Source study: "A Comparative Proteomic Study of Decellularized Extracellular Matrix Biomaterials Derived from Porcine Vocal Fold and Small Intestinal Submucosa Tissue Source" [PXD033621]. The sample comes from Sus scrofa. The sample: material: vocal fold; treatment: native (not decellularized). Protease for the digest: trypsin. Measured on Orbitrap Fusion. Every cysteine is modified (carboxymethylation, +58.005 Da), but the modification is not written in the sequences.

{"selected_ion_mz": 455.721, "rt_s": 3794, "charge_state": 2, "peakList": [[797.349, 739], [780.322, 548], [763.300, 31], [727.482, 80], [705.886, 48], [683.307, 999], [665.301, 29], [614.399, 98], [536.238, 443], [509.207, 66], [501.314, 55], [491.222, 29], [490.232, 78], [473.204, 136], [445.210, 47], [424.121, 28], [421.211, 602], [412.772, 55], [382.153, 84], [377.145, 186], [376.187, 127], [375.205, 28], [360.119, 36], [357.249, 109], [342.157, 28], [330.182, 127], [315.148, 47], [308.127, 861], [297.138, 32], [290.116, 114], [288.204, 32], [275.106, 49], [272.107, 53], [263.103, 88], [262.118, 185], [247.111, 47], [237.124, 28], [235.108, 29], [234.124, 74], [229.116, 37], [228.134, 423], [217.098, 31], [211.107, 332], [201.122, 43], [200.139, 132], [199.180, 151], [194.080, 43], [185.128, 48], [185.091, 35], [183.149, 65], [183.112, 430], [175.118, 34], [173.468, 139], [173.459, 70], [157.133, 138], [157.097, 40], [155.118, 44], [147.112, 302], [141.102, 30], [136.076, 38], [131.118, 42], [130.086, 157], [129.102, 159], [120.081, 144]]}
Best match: LNFDLCK
Reliability: 99%
Theoretical neutral mass: 909.4266 Da; Bond coverage: 6 of 6; Observed mass: 909.427 Da; Order not shown by the fragments: none
Annotated peaks: {"y5": 683.31, "y2": 308.13, "y6": 797.35, "y3": 421.21, "y6-NH3": 780.32, "y4": 536.24, "b2": 228.13, "b2-NH3": 211.11, "y1": 147.11, "NFD internal": 377.15, "NF internal": 262.12, "y1-H2O": 129.10, "y1-NH3": 130.09, "Imm-F": 120.08, "b4-NH3": 473.20, "a2": 200.14, "FDL internal": 376.19, "y2-H2O": 290.12, "FD internal": 263.10, "b4": 490.23, "NF-CO internal": 234.12, "LC internal": 275.11, "LC-CO internal": 247.11, "DL-CO internal": 201.12, "DL internal": 229.12, "y5-H2O": 665.30, "FD-CO internal": 235.11, "y5^2": 342.16, "b3": 375.21}